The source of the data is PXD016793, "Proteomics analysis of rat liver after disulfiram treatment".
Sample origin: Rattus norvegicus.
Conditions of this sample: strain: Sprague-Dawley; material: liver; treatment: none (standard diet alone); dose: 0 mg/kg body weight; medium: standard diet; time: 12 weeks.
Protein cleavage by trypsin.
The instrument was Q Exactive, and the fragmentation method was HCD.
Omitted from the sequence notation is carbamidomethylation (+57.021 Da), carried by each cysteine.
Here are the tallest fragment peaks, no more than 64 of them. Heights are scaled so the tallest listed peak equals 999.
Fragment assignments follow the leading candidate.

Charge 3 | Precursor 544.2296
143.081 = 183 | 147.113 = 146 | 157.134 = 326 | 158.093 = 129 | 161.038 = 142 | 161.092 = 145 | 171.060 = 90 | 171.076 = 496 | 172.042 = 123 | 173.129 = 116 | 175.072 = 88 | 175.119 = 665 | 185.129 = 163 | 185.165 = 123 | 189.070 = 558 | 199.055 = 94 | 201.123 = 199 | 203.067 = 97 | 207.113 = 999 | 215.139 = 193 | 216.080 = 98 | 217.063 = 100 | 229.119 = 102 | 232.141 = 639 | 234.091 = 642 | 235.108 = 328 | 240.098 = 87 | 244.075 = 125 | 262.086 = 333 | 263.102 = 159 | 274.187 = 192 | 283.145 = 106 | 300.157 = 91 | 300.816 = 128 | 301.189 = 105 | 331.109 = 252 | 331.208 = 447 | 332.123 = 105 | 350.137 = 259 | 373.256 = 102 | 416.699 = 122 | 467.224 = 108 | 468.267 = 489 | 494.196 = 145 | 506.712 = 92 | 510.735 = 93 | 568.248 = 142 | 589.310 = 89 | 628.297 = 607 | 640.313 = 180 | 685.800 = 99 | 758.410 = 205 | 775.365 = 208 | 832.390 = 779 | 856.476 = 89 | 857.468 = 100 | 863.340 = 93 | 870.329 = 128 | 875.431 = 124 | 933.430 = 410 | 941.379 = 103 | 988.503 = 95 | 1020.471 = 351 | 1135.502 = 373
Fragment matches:
- 158.093: y1-NH3+
- 175.072: DS-CO internal
- 175.119: y1+
- 203.067: DS internal
- 207.113: SF-CO internal
- 232.141: y2+
- 234.091: a2+
- 235.108: SF internal
- 244.075: b2-H2O+
- 262.086: b2+
- 263.102: FD internal
- 331.109: b3-H2O+
- 331.208: y3+
- 332.123: SFD-H2O internal
- 350.137: SFD internal
- 416.699: y7++
- 467.224: y8++
- 468.267: y4+
- 510.735: y9++
- 568.248: y10++
- 628.297: y5+
- 775.365: y6+
- 832.390: y7+
- 933.430: y8+
- 1020.471: y9+
- 1135.502: y10+
Peptide call: CTSFDSTGFCHVGR (high, 99%)
Molecular formula: C67H99N21O23S2
Intensity explained: 61%
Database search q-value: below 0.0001
Protein: Urinary protein 2 (P81828)
Residues: 27-40
Organism: Rattus norvegicus
Measured neutral mass: 1629.667 Da
Residues the ladder does not order: C1-T2, S3-F4